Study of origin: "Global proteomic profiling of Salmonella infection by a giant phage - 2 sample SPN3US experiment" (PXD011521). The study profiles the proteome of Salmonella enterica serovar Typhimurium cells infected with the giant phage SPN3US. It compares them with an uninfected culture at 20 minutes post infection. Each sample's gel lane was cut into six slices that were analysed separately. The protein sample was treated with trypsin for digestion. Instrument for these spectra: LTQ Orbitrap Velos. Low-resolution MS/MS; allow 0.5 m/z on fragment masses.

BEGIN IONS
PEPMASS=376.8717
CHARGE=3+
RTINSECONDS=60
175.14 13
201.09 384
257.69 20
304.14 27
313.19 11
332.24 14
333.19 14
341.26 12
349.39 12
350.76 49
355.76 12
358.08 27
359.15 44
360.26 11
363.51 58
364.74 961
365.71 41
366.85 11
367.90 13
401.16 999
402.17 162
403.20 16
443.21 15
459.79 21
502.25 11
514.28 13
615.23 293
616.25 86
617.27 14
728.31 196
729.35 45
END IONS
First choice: LQMELLPER (prob. 0.50) / LQMELIPER (prob. 0.50)
Observed mass: 1127.593 Da
Fragment ions, taking the likeliest candidate:
y2 304.14
y3 401.16
y3 2+ 201.09
y4 514.28
y4 2+ 257.69
b4 502.25
b5 615.23
b6 728.31
b6 2+ 364.74
y3 isotope 402.17
b5 isotope 616.25
b6 isotope 729.35